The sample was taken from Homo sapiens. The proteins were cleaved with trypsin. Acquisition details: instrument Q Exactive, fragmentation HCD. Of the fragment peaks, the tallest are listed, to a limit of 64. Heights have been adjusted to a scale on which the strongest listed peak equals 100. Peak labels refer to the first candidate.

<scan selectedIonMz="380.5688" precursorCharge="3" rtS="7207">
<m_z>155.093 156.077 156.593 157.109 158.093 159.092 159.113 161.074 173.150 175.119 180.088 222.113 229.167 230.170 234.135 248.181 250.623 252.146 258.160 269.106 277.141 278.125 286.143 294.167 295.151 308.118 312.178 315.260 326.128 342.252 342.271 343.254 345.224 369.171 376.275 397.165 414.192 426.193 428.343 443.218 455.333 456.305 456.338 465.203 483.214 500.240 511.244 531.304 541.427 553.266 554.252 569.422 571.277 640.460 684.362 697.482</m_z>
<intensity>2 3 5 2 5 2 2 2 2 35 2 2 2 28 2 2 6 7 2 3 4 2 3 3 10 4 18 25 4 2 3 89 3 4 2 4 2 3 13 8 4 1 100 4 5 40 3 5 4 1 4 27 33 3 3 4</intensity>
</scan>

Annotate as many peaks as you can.
456.338 [b2] | 343.254 [b1] | 500.240 [y4] | 175.119 [y1] | 571.277 [y5] | 230.170 [tag ion] | 569.422 [b3] | 315.260 [a1] | 312.178 [y2] | 428.343 [a2] | 295.151 [y2-NH3] | 443.218 [y3] | 250.623 [y4++] | 156.593 [y2++] | 483.214 [y4-NH3] | 158.093 [y1-NH3] | 697.482 [b5] | 554.252 [y5-NH3] | 541.427 [a3] | 326.128 [internal GMH] | 397.165 [internal AGMH] | 269.106 [internal MH] | 684.362 [y6] | 640.460 [b4] | 286.143 [y5++] | 426.193 [y3-NH3] | 294.167 [y2-H2O] | 222.113 [y3++] | 157.109 [y1-H2O]

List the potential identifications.
(tmt)-LLLAGMHR
Confidence in the match: very strong, 99%
Competing matches: nothing close

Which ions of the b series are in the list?
b1, b2, b3, b4 and b5.

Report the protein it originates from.
GATOR2 complex protein MIOS (MIOS, Q9NXC5), residues 199 to 206.